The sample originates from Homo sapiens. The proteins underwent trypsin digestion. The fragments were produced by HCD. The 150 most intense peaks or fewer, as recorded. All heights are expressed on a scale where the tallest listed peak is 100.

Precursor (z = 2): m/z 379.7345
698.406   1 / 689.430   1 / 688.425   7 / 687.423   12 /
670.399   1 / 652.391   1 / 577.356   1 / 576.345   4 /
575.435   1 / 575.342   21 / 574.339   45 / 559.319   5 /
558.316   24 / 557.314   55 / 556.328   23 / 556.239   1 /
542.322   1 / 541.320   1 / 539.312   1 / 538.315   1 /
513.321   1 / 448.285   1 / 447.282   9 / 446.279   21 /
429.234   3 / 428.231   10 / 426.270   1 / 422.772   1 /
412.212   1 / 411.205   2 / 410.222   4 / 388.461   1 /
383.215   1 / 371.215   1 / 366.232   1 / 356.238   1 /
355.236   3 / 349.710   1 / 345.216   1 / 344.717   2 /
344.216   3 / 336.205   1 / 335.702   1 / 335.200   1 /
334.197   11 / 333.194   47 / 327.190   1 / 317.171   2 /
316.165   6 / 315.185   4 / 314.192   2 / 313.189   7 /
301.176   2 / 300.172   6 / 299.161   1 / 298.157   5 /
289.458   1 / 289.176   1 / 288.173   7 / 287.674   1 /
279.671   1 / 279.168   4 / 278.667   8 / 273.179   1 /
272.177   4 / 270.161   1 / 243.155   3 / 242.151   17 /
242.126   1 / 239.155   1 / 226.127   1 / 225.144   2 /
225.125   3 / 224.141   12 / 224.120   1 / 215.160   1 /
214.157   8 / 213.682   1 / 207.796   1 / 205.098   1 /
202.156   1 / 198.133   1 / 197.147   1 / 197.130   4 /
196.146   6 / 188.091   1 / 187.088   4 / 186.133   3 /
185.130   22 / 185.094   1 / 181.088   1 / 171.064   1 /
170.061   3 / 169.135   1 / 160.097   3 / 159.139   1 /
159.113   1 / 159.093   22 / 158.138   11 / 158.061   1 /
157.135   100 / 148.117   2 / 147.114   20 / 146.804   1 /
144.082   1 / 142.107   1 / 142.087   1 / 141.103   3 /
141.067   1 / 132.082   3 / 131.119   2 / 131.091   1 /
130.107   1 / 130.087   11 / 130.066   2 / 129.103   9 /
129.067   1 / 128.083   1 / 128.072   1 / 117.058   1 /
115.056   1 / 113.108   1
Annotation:
- y1, 147.114
- y2, 333.194
- y3, 446.279
- y4, 574.339
- y4^2+, 287.674
- y5, 687.423
- y5^2+, 344.216
- b2, 185.130
- b3, 313.189
- b4, 426.270
- y1-H2O, 129.103
- y1-NH3, 130.087
- y2-H2O, 315.185
- y2-NH3, 316.165
- y4-H2O, 556.328
- y4-NH3, 557.314
- y5-NH3, 670.399
- a2, 157.135
- internal-LQ-CO, 214.157
- internal-LQ, 242.151
- internal-LW-CO, 272.177
- internal-LW, 300.172
- internal-LQL, 355.236
- internal-QLW, 428.231
- internal-LQLW, 541.320
- immonium W, 159.093
- y1-H2O M+1, 130.107
- y1-NH3 M+1, 131.091
- y1 M+1, 148.117
- a2 M+1, 158.138
- immonium W M+1, 160.097
- b2 M+1, 186.133
- internal-LQ-CO M+1, 215.160
- internal-LQ M+1, 243.155
- internal-LW-CO M+1, 273.179
- internal-LW M+1, 301.176
- b3 M+1, 314.192
- y2-NH3 M+1, 317.171
- y2 M+1, 334.197
- y2 M+2, 335.200
- y2 M+3, 336.205
- y5^2+ M+1, 344.717
- y5^2+ M+2, 345.216
- internal-LQL M+1, 356.238
- internal-QLW M+1, 429.234
- y3 M+1, 447.282
- y3 M+2, 448.285
- internal-LQLW M+1, 542.322
- y4-NH3 M+1, 558.316
- y4-NH3 M+2, 559.319
- y4 M+1, 575.342
- y4 M+2, 576.345
- y5 M+1, 688.425
- y5 M+2, 689.430
Suggested sequence: ALQLWK
Match confidence: 99%
Close rivals: none close
PTMs: none
Calculated mass: 757.4487 Da
Precursor error: +7.6 ppm
Bond coverage: 5 of 5
Precursor neutral mass: 757.454 Da